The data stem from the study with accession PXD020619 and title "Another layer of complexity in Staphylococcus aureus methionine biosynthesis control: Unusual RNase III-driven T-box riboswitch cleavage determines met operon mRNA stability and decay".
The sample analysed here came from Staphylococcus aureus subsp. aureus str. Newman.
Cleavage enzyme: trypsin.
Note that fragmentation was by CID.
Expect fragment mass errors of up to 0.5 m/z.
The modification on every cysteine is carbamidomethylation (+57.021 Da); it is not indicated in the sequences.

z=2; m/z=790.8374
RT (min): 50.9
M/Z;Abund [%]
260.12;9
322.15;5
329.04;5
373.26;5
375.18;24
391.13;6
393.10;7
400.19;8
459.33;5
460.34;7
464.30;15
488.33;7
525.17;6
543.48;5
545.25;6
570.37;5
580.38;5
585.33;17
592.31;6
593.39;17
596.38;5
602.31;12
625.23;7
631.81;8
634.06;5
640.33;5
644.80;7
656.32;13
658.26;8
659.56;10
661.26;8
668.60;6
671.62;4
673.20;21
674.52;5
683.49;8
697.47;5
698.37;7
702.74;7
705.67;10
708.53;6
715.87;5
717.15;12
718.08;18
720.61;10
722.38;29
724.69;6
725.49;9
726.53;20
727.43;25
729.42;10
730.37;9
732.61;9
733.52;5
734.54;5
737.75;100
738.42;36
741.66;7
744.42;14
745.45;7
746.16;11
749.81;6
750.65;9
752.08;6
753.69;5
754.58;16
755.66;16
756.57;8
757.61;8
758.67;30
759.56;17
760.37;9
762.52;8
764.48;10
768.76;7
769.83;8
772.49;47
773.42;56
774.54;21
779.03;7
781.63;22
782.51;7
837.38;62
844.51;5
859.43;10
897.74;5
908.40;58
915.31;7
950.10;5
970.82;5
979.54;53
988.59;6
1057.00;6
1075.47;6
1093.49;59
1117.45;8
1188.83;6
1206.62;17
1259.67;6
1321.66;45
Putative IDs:
  MQDLNAADEEAAM(ox)R [confident]
Modified residues: oxidation on M13
Chemical formula: C61H101N19O26S2
Monoisotopic mass: 1579.6607 Da
Matched intensity: 40%
Backbone bonds with an ion: 11 of 13
Source protein: Large ribosomal subunit protein uL11 (rplK, P0A0F1)
Measured neutral mass: 1579.660 Da
Order taken from the database: M13-R14
Interpreted peaks: 837.38 (y7), 1093.49 (y10), 908.40 (y8), 979.54 (y9), 1321.66 (y12), 722.38 (y6), 727.43 (b7-NH3), 375.18 (b3), 593.39 (y5), 1206.62 (y11), 585.33 (b5-NH3), 464.30 (y4), 744.42 (b7), 656.32 (b6-NH3), 602.31 (b5), 859.43 (b8), 725.49 (y13^2), 260.12 (b2), 661.26 (y12^2), 1117.45 (b10), 488.33 (b4), 460.34 (a4), 745.45 (b7 M+1), 988.59 (b9), 1075.47 (y10-H2O), 1259.67 (b12), 322.15 (y2)